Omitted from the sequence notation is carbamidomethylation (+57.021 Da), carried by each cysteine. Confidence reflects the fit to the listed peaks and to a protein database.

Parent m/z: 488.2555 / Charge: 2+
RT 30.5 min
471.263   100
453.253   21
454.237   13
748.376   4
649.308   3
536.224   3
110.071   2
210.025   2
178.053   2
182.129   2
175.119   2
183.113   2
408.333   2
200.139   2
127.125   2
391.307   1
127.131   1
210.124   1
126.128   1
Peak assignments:
y1: 175.119
a2: 200.139
b2-H2O: 210.124
y4: 536.224
y5: 649.308
y6: 748.376
Interpretation: QVVLNCSR
Reliability: probable, 90%
Chemical formula: C39H70N14O13S; Error: -0.3 ppm; Explained intensity: 9%; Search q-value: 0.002; Taxon: Mus musculus

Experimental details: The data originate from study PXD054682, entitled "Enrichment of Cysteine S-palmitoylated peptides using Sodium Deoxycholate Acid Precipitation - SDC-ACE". Species in the dataset: Acyrthosiphon pisum and Mus musculus. Conditions of this sample: material: tissue membrane protein fraction (pooled TMT mix of six tissues); tmt channels: kidney, heart, brain, liver, brown adipose tissue, white adipose tissue (2 replicates each), tissue mixture; extract: SDC-ACE enriched de-palmitoylated peptides; method: TMTpro labelling, high pH RP fractionation, Orbitrap Exploris 480, HCD; fraction: high pH fraction 01. Enzyme: trypsin. Fragmented using HCD.